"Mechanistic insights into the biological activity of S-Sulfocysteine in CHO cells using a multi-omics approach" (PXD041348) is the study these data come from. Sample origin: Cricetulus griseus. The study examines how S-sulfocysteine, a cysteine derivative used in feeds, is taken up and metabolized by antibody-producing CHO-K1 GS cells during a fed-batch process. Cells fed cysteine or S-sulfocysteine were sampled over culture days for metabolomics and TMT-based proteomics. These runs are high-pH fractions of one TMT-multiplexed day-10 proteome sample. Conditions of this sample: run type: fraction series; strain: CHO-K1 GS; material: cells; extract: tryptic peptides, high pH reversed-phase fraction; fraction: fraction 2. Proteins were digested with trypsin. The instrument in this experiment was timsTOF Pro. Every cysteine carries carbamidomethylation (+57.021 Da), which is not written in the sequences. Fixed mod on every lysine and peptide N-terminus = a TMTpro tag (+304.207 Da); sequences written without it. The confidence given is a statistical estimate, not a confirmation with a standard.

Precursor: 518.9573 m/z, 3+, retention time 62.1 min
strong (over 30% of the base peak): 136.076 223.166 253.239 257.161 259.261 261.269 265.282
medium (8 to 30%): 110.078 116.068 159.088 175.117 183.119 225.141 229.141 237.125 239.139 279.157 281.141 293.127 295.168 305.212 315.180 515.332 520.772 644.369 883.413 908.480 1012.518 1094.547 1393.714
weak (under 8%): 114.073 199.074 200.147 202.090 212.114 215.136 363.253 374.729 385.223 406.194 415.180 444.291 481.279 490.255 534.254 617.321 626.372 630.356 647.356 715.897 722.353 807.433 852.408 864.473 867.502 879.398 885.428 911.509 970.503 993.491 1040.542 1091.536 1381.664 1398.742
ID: RADTYELQVR
Estimated probability: 99%
Next best: nothing close
Modified residues: only the fixed ones; Elemental formula: C61[13C]7H112N18[15N]2O21; Share of listed intensity explained: 31%; Cleavages seen: 6 of 9; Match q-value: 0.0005; Observed mass: 1553.850 Da; Order not shown by the fragments: A2-D3, L7-V9
Assignments:
175.117: y1
515.332: y4
644.369: y5
807.433: y6
908.480: y7
1094.547: y9
1040.542: b6
520.772: b6^2
257.161: y2-NH3
385.223: y3-NH3
626.372: y5-H2O
630.356: b3-NH3
406.194: YEL internal
534.254: YELQ internal
136.076: imm Y
305.212: tag ion